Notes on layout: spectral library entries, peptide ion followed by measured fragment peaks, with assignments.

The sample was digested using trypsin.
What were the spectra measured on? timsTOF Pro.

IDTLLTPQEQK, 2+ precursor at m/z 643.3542
226.0795 2
229.1169 9 b2
257.1595 3 y2-H2O
275.1685 2 y2
284.1614 11
312.1540 15 b3-H2O
328.2220 4 int. TLL
330.1645 20 b3
331.1593 2
355.1583 8 int. PQE
386.1838 2
386.2007 5 y3-H2O
388.1980 2
397.2508 3
398.2470 2
404.2098 6 y3
413.2011 2
415.2561 5 a4
425.2390 7 b4-H2O
428.2094 2
443.2490 7 b4
456.2059 13 int. TPQE
473.2333 2
483.2203 4 int. PQEQ
484.2173 2
499.2758 2
510.3299 2
514.2612 3 y4-H2O
515.2448 3 y4-NH3
526.2866 9
531.3290 2
532.2702 4 y4
542.2559 2
545.3009 2
551.2810 2
556.3307 4 b5
584.2627 2
587.2709 2
594.2876 5
611.3124 6 y5-H2O
612.2955 4 y5-NH3
629.3235 100 y5
686.3430 7
697.3474 3
712.3561 14 y6-H2O
713.3780 2
714.3485 2
730.3715 76 y6
730.4019 4
732.3693 2
764.3933 2
825.4380 12 y7-H2O
843.4555 59 y7
859.4971 6
939.5346 2
956.5398 11 y8
956.5760 2
1039.5690 2 y9-H2O
1057.5892 11 y9
1057.6219 3
1084.5875 2
1102.5956 2
1155.5979 3
1172.6166 10 y10
Conf.: 99%

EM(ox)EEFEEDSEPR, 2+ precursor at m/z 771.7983
259.0723 17 b2-H2O
272.1693 23 y2
277.0813 6 b2
324.1140 6
360.1488 5
388.1170 26 b3-H2O
390.1090 6
401.2099 12 y3
406.1280 15 b3
406.1590 10 int. EEF
407.1259 7
407.1540 6
453.1575 5
488.2454 27 y4
489.1599 10
499.1495 8
517.1583 59 b4-H2O
517.1917 5
517.6427 4
521.1895 5 int. FEED
530.1764 4
535.1635 11 b4
569.2362 6 y9^2
587.3007 4
600.2128 5
601.2377 6
603.0734 4
603.2714 45 y5
605.2771 6
618.2297 7
658.2282 5
664.2259 12 b5-H2O
682.2370 13 b5
684.2991 4
686.7826 4
694.3552 4
694.7637 7
698.2753 5 y11-H2O^2
707.7734 10
714.3036 5 y6-H2O
715.3076 6
719.2469 6
732.3167 81 y6
738.2562 4
742.7925 4
749.7841 9
754.7643 5
763.7644 6
764.8474 7
784.2222 5
812.2797 7
843.3430 17 y7-H2O
861.3593 100 y7
972.3998 4
973.3258 5
973.4180 6
977.3009 10
1008.4286 81 y8
1008.4692 4
1137.4652 40 y9
1266.5121 52 y10
1478.5924 44
1523.5691 15
1542.5919 82 precursor
Conf.: 99%

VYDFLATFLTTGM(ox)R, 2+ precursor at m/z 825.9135
236.1080 8
264.1346 7
376.1823 24 int. DFL
378.1638 100 b3
379.1802 8 y3
399.1956 8
416.2254 16 y4-CH4SO
418.2363 7
426.1615 24 int. YDF
446.2219 27
449.2008 12
475.2530 8
480.2133 27
491.2476 7
497.2372 49 a4
502.2488 7
511.2491 11
525.2355 18 b4
526.2382 19
539.2469 12 int. YDFL
539.2617 7
562.2902 9
568.1791 8
581.2688 63 y5
582.2952 13
593.2917 14
610.2898 23
610.3209 18 a5
630.3533 48 y6-CH4SO
638.3148 22 b5
642.2946 7
657.2898 8
675.3312 14
681.3596 22 a6
686.3401 25 y12-NH3^2
693.3233 10
694.3506 88 y6
709.3499 25 b6
777.4225 34 y7-CH4SO
779.4247 6
793.3901 9
810.4250 7
816.9028 7 precursor-H2O^2
841.4193 77 y7
844.4036 8
844.4274 7
878.4735 58 y8-CH4SO
924.4411 10
924.4652 14 y8-H2O
925.4560 12
939.4544 9 b8-H2O
942.4681 98 y8
949.5063 71 y9-CH4SO
995.4932 16 y9-H2O
1013.5074 89 y9
1014.5057 94 y9+i
1015.5276 15
1062.5906 37 y10-CH4SO
1108.5760 7 y10-H2O
1126.5894 52 y10
1139.5742 7
1273.6711 19 y11
1390.7155 9
1650.7360 14
Conf.: 99%